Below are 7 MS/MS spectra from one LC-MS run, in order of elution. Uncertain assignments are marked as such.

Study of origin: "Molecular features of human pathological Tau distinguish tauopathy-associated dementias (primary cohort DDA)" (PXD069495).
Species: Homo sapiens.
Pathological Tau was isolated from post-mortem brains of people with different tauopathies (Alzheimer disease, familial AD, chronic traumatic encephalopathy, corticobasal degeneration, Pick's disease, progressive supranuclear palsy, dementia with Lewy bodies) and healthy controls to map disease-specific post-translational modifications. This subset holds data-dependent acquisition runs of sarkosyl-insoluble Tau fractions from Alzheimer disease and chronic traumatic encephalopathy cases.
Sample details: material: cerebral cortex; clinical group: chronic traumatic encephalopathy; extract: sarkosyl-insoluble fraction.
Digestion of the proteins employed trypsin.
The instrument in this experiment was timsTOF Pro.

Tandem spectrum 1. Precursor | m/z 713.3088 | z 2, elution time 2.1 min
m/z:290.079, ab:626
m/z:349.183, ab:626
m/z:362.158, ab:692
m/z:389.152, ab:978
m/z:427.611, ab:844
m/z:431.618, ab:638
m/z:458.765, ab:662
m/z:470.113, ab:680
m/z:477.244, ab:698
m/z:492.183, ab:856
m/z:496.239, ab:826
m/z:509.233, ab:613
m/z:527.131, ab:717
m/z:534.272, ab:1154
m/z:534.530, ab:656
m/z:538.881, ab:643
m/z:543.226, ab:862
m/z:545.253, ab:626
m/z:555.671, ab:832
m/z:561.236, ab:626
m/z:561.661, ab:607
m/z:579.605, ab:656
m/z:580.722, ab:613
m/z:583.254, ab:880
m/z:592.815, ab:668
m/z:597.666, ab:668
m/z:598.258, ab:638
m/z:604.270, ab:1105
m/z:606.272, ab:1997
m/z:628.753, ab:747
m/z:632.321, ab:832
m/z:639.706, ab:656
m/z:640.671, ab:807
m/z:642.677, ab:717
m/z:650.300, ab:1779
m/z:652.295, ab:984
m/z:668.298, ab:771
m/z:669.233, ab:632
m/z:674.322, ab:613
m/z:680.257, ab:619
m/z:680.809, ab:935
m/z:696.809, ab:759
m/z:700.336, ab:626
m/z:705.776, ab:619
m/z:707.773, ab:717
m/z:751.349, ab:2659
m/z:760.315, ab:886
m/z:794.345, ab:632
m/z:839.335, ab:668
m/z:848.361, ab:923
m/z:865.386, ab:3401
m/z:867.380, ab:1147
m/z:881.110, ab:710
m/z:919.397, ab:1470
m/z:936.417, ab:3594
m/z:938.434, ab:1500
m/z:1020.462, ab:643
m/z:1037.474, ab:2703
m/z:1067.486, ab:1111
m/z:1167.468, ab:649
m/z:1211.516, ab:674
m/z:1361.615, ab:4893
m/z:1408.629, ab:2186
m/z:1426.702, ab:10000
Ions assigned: 650.300: y(5); 751.349: y(6); 865.386: y(7); 936.417: y(8); 1037.474: y(9); 1211.516: y(10); 606.272: y(10) 2+; 389.152: b(3); 561.236: b(5); 848.361: y(7)-NH3; 919.397: y(8)-NH3; 1020.462: y(9)-NH3; 543.226: b(5)-H2O
Assignment: VDC[+71.0371]TANTNTC[+71.0371]NK
Confidence: near certain, 99%
Molecular formula: C54H92N18O23S2
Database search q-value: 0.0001
Protein match: Protein disulfide-isomerase A3 (PDIA3, P30101)
Protein positions: 83-94

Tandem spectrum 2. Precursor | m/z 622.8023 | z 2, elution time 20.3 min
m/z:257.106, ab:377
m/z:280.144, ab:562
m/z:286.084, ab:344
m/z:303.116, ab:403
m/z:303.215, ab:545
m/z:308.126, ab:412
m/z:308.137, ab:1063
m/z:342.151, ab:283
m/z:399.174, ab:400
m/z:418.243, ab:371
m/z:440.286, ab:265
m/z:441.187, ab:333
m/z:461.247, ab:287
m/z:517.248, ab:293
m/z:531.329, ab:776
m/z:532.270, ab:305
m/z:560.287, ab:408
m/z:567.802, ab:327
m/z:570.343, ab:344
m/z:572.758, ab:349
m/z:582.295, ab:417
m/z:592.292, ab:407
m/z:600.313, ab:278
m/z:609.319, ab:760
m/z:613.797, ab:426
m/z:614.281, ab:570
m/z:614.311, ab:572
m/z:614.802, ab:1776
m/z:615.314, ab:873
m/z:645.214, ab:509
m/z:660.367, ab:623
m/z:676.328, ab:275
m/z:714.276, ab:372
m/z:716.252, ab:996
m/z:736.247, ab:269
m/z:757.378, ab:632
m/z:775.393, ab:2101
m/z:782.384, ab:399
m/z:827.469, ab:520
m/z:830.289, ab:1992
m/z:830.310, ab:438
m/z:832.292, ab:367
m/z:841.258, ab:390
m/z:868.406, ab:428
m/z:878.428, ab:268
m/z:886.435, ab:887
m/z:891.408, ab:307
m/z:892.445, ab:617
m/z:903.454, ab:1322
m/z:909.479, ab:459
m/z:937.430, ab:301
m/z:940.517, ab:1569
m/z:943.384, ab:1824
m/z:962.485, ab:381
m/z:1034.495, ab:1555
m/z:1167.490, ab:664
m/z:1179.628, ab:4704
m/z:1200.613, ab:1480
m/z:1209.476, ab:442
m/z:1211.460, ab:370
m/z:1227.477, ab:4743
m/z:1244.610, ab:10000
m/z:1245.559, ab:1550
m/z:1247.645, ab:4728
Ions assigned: 303.215: y(2); 418.243: y(3); 531.329: y(4); 660.367: y(5); 775.393: y(6); 903.454: y(7); 1034.495: y(8); 342.151: b(3); 714.276: b(6); 757.378: y(6)-H2O; 886.435: y(7)-NH3; 613.797: p-H2O 2+; 614.281: p-NH3 2+
Assignment: [-17.0265]-QVMQDELDRK
Confidence: near certain, 99%
Molecular formula: C51H85N15O19S
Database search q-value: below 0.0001
Protein match: Unconventional myosin-Va (MYO5A, Q9Y4I1)
Protein positions: 1170-1179

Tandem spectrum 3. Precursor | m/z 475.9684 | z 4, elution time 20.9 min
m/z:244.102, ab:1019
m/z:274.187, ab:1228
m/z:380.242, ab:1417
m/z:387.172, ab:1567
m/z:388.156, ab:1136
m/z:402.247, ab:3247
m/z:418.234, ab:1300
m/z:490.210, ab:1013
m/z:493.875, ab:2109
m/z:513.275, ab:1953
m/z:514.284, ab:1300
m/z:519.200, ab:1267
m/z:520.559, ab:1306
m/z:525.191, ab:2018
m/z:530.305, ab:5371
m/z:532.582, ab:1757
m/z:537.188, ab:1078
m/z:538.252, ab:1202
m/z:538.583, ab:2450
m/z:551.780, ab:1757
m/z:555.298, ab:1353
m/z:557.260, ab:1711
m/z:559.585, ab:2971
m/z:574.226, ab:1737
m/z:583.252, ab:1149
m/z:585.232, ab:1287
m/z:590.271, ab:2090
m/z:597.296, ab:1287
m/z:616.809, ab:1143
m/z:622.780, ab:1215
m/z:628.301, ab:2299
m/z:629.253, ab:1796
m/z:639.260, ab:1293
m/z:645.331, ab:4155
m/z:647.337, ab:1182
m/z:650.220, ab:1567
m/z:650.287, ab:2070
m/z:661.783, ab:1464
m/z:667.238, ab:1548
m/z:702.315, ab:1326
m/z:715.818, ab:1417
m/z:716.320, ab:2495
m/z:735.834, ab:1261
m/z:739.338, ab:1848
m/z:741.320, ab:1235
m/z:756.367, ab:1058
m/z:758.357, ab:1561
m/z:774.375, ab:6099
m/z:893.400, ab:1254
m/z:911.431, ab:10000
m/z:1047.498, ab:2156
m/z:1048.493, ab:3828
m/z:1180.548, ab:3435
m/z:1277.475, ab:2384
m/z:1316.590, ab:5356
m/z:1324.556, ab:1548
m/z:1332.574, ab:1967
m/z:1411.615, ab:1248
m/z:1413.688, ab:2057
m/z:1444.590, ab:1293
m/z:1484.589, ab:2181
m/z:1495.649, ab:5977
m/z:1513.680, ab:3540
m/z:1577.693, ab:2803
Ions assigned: 274.187: y(2); 402.247: y(3); 530.305: y(4); 645.331: y(5); 774.375: y(6); 911.431: y(7); 1048.493: y(8); 590.271: y(9) 2+; 1316.590: y(10); 715.818: y(11) 2+; 559.585: y(13) 3+; 513.275: y(4)-NH3; 628.301: y(5)-NH3; 756.367: y(6)-H2O; 650.287: y(10)-NH3 2+; 1513.680: y(12)-CH4SO
Assignment: [-17.0265]-QLVM[+15.9949]NHMHHEDQQVR
Confidence: near certain, 98%
Molecular formula: C78H121N27O25S2
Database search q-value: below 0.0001
Protein match: V-type proton ATPase subunit H (ATP6V1H, Q9UI12)
Protein positions: 435-449

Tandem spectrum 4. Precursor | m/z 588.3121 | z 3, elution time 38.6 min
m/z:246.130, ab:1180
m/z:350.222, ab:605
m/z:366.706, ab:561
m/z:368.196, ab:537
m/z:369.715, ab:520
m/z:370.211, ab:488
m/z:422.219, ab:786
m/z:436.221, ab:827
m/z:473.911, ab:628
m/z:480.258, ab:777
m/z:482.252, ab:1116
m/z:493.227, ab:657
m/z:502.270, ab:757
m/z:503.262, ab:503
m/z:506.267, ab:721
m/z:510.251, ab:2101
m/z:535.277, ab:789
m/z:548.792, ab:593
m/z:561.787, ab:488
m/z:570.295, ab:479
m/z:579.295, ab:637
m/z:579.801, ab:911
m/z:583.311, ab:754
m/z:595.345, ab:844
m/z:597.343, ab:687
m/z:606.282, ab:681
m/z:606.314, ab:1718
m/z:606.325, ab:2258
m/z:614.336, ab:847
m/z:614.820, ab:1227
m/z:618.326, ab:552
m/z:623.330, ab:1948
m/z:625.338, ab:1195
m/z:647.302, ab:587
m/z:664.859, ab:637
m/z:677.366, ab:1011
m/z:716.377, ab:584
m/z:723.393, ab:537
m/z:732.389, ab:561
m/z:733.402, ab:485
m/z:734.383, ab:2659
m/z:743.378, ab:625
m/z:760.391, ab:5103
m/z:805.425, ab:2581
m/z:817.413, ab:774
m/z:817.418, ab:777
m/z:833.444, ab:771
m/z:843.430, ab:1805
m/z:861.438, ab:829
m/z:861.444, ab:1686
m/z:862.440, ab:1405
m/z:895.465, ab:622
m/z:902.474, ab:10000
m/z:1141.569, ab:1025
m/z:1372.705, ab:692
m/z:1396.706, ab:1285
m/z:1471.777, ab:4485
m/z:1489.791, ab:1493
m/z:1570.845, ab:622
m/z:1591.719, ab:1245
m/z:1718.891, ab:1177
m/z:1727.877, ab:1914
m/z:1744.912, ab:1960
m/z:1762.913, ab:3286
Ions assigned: 436.221: y(4); 606.325: y(6); 677.366: y(7); 734.383: y(8); 805.425: y(9); 902.474: y(10); 502.270: y(11) 2+; 1489.791: y(15); 510.251: b(4); 623.330: b(5); 760.391: b(6); 861.438: b(7); 579.295: b(11) 2+; 614.820: b(12) 2+; 743.378: b(15) 2+; 716.377: y(8)-H2O; 561.787: y(12)-H2O 2+; 618.326: y(13)-H2O 2+; 1372.705: y(14)-H2O; 1471.777: y(15)-H2O; 1570.845: y(16)-H2O; 843.430: b(7)-H2O; 422.219: b(7)-H2O 2+; 506.267: b(9)-H2O 2+; 570.295: b(11)-H2O 2+; 1396.706: b(14)-H2O; 246.130: a(2); 482.252: a(4); 833.444: a(7); 1762.913: p; 579.801: b(11) 2+ 13C
Assignment: C[+71.0371]VVHIHTPAGAAVSAMK
Confidence: near certain, 99%
Molecular formula: C76H127N23O21S2
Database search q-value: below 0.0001
Protein match: Alpha-adducin (ADD1, P35611)
Protein positions: 236-252

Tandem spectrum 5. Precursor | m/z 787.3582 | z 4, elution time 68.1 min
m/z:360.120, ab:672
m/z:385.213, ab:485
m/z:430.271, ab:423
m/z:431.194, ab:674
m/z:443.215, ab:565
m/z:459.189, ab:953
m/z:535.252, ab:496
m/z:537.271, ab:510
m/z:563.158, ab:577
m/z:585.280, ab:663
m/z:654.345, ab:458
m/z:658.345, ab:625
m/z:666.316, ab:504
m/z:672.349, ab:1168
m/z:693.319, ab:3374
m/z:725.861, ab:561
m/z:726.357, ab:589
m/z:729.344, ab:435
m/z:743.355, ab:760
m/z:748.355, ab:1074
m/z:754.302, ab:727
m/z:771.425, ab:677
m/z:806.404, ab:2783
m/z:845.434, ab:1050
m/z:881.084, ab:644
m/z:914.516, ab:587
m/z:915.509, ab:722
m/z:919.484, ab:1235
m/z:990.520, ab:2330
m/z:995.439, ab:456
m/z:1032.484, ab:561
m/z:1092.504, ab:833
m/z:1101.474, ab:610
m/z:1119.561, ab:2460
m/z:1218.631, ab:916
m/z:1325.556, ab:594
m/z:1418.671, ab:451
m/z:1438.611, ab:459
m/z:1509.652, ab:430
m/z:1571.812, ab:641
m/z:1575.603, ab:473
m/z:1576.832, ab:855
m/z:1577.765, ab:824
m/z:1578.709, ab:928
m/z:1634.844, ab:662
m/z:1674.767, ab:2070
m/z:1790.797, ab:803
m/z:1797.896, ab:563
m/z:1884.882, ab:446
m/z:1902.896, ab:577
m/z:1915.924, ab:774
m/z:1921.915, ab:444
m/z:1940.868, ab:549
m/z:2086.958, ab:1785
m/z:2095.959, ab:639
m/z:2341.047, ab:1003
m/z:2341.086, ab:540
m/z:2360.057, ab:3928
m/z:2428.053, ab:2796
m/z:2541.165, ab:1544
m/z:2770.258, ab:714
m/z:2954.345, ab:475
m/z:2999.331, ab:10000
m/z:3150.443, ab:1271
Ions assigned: 1325.556: y(12); 1509.652: y(14)
Assignment: [-17.0265]-QEELLGELDSKPDTVIANGEDTTSSEEEK
Confidence: toss-up, 60%

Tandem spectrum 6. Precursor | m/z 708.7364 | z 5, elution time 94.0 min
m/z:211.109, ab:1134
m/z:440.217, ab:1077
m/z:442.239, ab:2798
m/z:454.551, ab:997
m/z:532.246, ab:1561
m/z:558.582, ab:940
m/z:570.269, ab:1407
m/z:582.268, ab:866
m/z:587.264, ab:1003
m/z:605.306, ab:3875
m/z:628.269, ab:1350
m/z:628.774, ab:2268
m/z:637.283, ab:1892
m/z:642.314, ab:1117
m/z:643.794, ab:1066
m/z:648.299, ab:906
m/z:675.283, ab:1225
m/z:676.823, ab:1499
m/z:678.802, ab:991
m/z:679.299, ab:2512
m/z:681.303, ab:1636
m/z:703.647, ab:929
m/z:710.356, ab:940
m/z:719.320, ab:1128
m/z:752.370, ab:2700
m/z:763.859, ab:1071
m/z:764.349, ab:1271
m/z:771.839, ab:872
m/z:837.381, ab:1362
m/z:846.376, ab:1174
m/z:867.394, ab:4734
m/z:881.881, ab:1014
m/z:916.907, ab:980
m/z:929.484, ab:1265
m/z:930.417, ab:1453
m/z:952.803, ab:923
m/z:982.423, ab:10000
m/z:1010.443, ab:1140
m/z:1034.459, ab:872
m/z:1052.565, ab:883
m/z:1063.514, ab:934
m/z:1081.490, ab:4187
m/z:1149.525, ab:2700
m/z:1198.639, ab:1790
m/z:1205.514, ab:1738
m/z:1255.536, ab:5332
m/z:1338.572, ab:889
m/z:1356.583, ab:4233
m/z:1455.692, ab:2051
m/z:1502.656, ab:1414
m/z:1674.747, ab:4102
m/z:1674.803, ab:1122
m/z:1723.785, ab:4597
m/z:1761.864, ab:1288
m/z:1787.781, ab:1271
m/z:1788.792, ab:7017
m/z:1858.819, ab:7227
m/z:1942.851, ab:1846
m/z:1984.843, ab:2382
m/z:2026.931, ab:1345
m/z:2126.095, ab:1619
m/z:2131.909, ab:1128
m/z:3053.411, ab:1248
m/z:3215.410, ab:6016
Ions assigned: 442.239: y(4); 605.306: y(5); 752.370: y(6); 867.394: y(7); 982.423: y(8); 1081.490: y(9); 1255.536: y(10); 628.269: y(10) 2+; 1356.583: y(11); 678.802: y(11) 2+; 532.246: y(9)-H2O 2+; 1338.572: y(11)-H2O
Assignment: LVIPGGIDTSTHFHQTFM[+15.9949]NATC[+71.0371]VDDFYHGTK
Confidence: very likely, 90%
Molecular formula: C157H231N41O49S2
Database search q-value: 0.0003
Protein match: Dihydropyrimidinase-related protein 5 (DPYSL5, Q9BPU6)
Protein positions: 57-87

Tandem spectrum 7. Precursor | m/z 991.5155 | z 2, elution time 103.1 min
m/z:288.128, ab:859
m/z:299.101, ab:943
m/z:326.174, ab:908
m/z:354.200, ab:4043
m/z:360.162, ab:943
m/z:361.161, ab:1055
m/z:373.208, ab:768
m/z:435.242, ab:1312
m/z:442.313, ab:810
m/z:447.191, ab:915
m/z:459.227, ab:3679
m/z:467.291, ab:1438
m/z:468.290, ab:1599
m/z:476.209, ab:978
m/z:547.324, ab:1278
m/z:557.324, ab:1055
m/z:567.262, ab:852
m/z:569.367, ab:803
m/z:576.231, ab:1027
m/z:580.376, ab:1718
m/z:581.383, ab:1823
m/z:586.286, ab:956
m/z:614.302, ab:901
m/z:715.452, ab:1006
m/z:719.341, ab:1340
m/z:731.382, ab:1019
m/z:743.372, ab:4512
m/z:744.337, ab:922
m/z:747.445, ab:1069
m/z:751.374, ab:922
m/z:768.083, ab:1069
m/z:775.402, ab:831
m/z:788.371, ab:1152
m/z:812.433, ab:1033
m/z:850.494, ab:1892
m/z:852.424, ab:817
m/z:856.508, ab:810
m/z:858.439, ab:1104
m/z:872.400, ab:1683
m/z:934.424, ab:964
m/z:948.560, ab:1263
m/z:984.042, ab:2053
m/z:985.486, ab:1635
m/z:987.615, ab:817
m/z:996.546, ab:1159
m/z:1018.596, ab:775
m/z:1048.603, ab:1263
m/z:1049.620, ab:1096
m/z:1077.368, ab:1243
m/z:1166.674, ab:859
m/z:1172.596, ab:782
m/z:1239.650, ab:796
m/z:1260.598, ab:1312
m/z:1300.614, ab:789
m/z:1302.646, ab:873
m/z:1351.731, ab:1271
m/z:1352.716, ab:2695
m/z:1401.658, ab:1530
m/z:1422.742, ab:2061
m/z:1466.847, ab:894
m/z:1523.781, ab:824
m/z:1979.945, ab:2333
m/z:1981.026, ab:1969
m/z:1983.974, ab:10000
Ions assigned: 547.324: y(4); 747.445: y(6); 1048.603: y(9); 1351.731: y(12); 1422.742: y(13); 1523.781: y(14); 360.162: b(3); 459.227: b(4); 934.424: b(9)
Assignment: DLMVTASSETSISLIWTK
Confidence: very likely, 90%
Molecular formula: C87H144N20O30S
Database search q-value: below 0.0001
Protein match: Tenascin-R (TNR, Q92752)
Protein positions: 691-708